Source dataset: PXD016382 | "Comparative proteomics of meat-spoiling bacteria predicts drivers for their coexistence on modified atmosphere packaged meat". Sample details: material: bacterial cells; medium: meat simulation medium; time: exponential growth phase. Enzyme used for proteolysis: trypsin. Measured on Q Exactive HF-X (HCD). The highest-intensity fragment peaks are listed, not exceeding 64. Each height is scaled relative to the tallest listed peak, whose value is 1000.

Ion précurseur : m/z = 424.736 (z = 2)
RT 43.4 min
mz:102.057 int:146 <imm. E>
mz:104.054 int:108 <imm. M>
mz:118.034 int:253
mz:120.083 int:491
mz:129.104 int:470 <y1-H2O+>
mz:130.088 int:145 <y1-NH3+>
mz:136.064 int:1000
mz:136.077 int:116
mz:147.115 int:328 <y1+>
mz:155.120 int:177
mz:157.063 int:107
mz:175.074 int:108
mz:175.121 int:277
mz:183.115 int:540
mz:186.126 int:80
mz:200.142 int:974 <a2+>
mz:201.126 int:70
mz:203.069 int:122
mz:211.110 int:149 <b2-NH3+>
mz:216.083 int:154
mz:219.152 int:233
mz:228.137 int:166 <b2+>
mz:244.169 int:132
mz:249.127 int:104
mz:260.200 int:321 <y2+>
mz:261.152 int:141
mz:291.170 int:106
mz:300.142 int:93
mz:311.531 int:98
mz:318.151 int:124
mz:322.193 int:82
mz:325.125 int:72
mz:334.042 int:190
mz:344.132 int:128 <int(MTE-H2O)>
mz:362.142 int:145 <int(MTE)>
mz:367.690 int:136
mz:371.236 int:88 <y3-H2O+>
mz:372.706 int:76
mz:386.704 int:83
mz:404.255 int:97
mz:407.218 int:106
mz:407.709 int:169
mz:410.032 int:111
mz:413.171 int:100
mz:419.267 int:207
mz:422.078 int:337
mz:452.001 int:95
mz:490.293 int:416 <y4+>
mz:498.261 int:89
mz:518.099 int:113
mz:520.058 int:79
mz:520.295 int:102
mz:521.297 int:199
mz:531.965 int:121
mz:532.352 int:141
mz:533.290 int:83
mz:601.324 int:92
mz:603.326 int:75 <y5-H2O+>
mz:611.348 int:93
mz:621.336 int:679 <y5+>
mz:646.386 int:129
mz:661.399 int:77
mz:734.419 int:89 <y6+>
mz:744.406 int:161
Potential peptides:
  NLMTELK, probability 0.99
Modifications: none | Formula: C36H65N9O12S | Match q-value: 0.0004 | Neutral mass: 847.457 Da